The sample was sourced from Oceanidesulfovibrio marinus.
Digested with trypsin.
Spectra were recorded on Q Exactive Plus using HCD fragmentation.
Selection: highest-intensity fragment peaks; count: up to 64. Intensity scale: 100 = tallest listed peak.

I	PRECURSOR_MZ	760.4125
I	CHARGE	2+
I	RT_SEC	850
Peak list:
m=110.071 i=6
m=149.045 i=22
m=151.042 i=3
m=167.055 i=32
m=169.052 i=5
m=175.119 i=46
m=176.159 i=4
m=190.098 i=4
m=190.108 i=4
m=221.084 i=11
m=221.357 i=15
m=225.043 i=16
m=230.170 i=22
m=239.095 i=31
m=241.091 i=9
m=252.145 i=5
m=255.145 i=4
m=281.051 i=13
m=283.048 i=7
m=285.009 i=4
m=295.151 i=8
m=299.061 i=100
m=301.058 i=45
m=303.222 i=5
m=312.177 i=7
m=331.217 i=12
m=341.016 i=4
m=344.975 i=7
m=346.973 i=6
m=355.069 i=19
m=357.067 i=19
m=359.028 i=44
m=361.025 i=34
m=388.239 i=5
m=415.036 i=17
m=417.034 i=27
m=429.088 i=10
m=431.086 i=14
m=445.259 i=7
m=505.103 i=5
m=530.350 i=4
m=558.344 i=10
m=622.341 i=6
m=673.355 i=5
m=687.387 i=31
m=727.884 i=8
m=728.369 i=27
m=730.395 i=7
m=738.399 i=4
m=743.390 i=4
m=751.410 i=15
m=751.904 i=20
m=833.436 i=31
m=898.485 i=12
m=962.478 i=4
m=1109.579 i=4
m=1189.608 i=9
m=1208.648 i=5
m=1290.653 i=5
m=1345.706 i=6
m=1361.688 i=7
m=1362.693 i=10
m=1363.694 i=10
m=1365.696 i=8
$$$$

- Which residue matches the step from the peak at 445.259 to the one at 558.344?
  Peak-to-peak difference 113.085; matches leucine or isoleucine (L/I), residue mass 113.084.

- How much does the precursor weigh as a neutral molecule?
  Take the m/z, subtract 1.00728, multiply what remains by 2, and you get 1518.810 Da.

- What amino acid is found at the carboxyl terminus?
  Arginine, written R.

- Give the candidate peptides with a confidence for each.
  [+229.1629]-TGGIEPNPNVHR
Match confidence: 99%

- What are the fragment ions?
  110.071  imm(H)
175.119  y1
230.170  whole tag
295.151  y2-17
303.222  a1
312.177  y2
331.217  b1
388.239  b2
445.259  b3
530.350  a4
558.344  b4
622.341  y5
673.355  b11(2+)
687.387  b5
751.410  parent-18(2+)
751.904  parent-17(2+)
833.436  y7
898.485  b7
962.478  y8
1109.579  b9
1189.608  y11
1208.648  b10
1345.706  b11

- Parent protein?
  Phosphate acetyltransferase (E8L03_10970, A0ABX6NIH9), residues 293 to 304.

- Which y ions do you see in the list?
  y1, y2, y5, y7, y8 and y11.

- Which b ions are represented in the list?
  b1, b2, b3, b4, b5, b7, b9, b10 and b11.